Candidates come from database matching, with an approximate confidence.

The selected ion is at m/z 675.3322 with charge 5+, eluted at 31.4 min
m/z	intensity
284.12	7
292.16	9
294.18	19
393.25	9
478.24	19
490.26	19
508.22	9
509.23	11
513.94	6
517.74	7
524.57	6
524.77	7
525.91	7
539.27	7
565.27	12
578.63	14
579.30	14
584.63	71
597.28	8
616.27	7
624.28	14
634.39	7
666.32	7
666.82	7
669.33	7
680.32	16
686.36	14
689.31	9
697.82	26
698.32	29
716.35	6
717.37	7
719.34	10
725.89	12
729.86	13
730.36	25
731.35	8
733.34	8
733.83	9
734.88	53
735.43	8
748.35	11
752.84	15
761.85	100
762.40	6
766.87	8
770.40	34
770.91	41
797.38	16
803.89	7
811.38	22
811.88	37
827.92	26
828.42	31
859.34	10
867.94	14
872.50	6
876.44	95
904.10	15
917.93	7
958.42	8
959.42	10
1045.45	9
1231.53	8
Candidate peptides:
- YKWSVSGDREDAAGVPDAPSHFQHTAGLVFK - near certain
Mods: none
Explained intensity: 69%
Bonds covered: 16 of 30
Measured neutral mass: 3371.625 Da
Ions assigned:
284.12	7	internal-PDA
292.16	9	b2
294.18	19	y2
393.25	9	y3
478.24	19	b3
490.26	19	y13 3+
508.22	9	?
509.23	11	?
513.94	6	y14 3+
517.74	7	?
524.57	6	?
524.77	7	?
525.91	7	?
539.27	7	?
565.27	12	b4
578.63	14	?
579.30	14	?
584.63	71	y16 3+
597.28	8	internal-PSHFQ
616.27	7	?
624.28	14	?
634.39	7	y6
666.32	7	?
666.82	7	?
669.33	7	?
680.32	16	?
686.36	14	y12 2+
689.31	9	b12-NH3 2+
697.82	26	b12 2+
698.32	29	b12 2+ M+1
716.35	6	?
717.37	7	?
719.34	10	?
725.89	12	y13-H2O 2+
729.86	13	?
730.36	25	?
731.35	8	?
733.34	8	b13 2+
733.83	9	?
734.88	53	y13 2+
735.43	8	y7
748.35	11	?
752.84	15	b14-H2O 2+
761.85	100	b14 2+
762.40	6	?
766.87	8	?
770.40	34	y14 2+
770.91	41	y14 2+ M+1
797.38	16	?
803.89	7	?
811.38	22	b15 2+
811.88	37	b15 2+ M+1
827.92	26	y15 2+
828.42	31	y15 2+ M+1
859.34	10	?
867.94	14	?
872.50	6	y8
876.44	95	y16 2+
904.10	15	?
917.93	7	?
958.42	8	?
959.42	10	?
1045.45	9	?
1231.53	8	?

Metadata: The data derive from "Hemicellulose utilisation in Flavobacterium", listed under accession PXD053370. Sample from Flavobacterium sp. F52. Cultures harvested at mid-late growth, lysed by boiling in LDS buffer, single SDS-PAGE gel band excised, reduced/alkylated, trypsin digested; nanoLC-ESI-MS/MS on Orbitrap Fusion, 60 min gradient, 25 cm column; MaxQuant LFQ. The sample: strain: DSM2064 (UW101); material: whole cells; medium: minimal A medium with glucose. Protein digestion was performed with trypsin. Data were collected on Orbitrap Fusion.